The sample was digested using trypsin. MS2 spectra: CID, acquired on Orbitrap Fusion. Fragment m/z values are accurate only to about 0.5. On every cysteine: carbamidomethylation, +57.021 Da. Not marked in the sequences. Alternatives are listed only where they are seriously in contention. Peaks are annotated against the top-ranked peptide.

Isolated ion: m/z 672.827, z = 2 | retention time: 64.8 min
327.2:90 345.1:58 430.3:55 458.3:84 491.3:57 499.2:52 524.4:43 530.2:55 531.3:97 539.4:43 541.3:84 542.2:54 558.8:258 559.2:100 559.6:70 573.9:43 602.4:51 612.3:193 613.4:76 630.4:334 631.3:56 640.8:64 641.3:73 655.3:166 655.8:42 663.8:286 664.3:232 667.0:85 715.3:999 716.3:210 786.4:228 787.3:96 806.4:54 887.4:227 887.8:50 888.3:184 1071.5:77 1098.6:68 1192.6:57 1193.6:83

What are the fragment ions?
y5 531.3
y7 715.3
y8 786.4
y9 887.4
y11 1071.5
b3 345.1
b4 458.3
b5 559.2
b6 630.4
b3-H2O 327.2
b5-H2O 541.3
b6-H2O 612.3
a4 430.3
a6 602.4
precursor-H2O++ 663.8
b6-H2O isotope 613.4
b6 isotope 631.3
y7 isotope 716.3
y8 isotope 787.3

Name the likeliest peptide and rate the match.
WSALTAPSPSDGR
Confidence: 0.99

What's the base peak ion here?
For m/z 715.3, the assignment is y7: the last 7 residues (PSPSDGR), charge 1+.

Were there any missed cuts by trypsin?
There are none.